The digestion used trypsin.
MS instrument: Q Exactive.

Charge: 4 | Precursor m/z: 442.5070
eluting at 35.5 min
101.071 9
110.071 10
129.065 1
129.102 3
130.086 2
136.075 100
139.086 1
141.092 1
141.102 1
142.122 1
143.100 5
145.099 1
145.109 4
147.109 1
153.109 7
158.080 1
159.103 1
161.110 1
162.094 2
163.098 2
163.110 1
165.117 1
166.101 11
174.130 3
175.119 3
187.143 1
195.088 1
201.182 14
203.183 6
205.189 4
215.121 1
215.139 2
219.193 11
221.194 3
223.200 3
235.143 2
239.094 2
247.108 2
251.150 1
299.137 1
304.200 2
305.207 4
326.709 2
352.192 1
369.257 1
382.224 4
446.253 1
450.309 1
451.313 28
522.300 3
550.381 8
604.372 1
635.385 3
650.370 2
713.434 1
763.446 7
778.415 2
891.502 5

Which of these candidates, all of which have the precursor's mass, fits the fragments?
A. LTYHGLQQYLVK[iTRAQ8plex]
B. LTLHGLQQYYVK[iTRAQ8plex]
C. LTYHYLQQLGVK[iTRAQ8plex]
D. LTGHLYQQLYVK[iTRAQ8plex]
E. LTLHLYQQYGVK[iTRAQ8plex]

B - LTLHGLQQYYVK[iTRAQ8plex]. Looking at matched b and y ions, we get 3 for A, 9 for B, 3 for C, 4 for D and 3 for E.

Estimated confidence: firm
Peak identities: 101.07: Q immonium; 110.07: H immonium; 136.08: Y immonium; 187.14: a(2); 195.09: internal-HG; 215.14: b(2); 251.15: internal-LH; 382.22: b(7)++; 446.25: b(8)++; 451.31: y(1); 522.30: b(5); 550.38: y(2); 635.39: b(6); 713.43: y(3); 763.45: b(7); 891.50: b(8)